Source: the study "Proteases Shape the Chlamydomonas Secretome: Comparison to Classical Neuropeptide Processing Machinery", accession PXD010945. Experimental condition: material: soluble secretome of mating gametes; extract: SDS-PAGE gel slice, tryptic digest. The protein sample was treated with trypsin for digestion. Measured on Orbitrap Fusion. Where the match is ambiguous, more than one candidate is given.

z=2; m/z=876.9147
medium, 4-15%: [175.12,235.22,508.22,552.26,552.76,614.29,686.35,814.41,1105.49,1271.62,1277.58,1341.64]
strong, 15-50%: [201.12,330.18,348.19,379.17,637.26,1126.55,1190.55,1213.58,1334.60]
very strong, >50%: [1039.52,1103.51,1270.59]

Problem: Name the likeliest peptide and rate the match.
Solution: LSFAGSSPQQLEEGM(+15.99)R (confidence 99%)

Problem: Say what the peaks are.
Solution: y1 175.12, b2 201.12, b3-H2O 330.18, b3 348.19, y3 379.17, y4 508.22, y9++ 552.26, y9++ isotope 552.76, y5 637.26, y7-CH4SO 814.41, y9-CH4SO 1039.52, y9 1103.51, y10-CH4SO 1126.55, y10 1190.55, y11-CH4SO 1213.58, y11 1277.58, y12 1334.60, y13-CH4SO 1341.64

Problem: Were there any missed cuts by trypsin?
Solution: None were missed.

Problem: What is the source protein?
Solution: Aminotransferase class I/classII large domain-containing protein (CHLRE_14g608700v5, A0A2K3CX34), residues 570 to 585.

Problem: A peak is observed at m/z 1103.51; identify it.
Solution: The signal at m/z 1103.51 is annotated y9: the last 9 residues (PQQLEEGMR), charge 1+.